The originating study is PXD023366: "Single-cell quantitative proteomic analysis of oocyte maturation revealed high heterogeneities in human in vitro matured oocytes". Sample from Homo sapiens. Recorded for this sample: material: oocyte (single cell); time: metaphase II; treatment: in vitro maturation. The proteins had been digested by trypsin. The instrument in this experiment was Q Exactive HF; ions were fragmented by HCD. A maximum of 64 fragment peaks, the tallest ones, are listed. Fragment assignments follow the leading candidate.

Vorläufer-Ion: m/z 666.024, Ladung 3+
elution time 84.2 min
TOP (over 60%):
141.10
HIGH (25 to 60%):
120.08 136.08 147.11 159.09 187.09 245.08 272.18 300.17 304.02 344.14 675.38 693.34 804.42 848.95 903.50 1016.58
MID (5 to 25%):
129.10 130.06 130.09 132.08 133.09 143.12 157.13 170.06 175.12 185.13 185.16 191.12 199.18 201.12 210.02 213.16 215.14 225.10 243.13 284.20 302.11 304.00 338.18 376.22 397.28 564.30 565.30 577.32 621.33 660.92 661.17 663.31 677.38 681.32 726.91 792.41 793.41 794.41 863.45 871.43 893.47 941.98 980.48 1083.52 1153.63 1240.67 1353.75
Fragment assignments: 147.11 (y1 +K), 675.38 (y6), 804.42 (y7 +E), 903.50 (y8 +V), 1016.58 (y9 +L), 1153.63 (y10 +H), 577.32 (y10(2+)), 1240.67 (y11 +S), 1353.75 (y12 +L), 677.38 (y12(2+)), 726.91 (y13(2+) +V), 848.95 (y15(2+) +DE), 941.98 (y16(2+) +W), 300.17 (b2 +LW), 980.48 (b8), 129.10 (y1-18), 130.09 (y1-17), 272.18 (a2), 338.18 (LSH internal), 344.14 (DEV internal), 120.08 (immonium F), 159.09 (immonium W)
Proposed peptide: LWDEVLSHLVEGPNFLK (0.99)
PTMs: none; Elemental formula: C94H142N22O26; Matched intensity: 43%; Backbone bonds with an ion: 11 of 16; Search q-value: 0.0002; From protein: E3 ubiquitin-protein ligase UHRF2 (UHRF2, Q96PU4); Protein positions: 709-725; Order not shown by the fragments: D3-E4, G12-L16
Probable second peptide in the scan: ELLELEALSMAVESTGTAK, 3+, precursor 664.68. Ions: 243.13 (b2), 376.22 (y4), 564.30 (y6), 693.34 (y7), 792.41 (y8), 863.45 (y9)